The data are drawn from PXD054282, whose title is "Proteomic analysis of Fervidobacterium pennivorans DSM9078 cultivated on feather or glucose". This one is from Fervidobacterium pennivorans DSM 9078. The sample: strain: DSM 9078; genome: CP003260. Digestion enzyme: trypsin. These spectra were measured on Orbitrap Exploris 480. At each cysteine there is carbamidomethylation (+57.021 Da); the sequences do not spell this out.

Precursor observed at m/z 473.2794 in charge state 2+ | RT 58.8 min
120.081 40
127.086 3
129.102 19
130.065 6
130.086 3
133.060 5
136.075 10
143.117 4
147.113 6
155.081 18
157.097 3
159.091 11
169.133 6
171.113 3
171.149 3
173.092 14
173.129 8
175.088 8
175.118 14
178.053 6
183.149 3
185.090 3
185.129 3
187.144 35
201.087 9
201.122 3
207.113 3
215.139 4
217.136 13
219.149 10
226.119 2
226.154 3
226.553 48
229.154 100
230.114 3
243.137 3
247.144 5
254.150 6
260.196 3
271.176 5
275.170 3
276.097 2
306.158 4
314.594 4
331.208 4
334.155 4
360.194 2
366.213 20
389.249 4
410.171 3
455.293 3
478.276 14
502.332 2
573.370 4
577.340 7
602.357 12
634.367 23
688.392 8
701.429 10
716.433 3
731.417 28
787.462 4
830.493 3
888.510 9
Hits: {"TLPGVFVGR": 0.99}
Mods: none; Calculated mass: 944.5444 Da; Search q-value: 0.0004; Protein match: Membrane-associated Zn-dependent protease (Ferpe_1301, H9UCY5); Location: 388-396; Organism: Fervidobacterium pennivorans; Observed mass: 944.544 Da; Stretches of unproven order: T1-L2, V7-G8
Fragment annotation:
175.12 → y1
331.21 → y3
478.28 → y4
577.34 → y5
634.37 → y6
731.42 → y7
366.21 → y7++
215.14 → b2
187.14 → a2
254.15 → int(PGV)
120.08 → Imm-F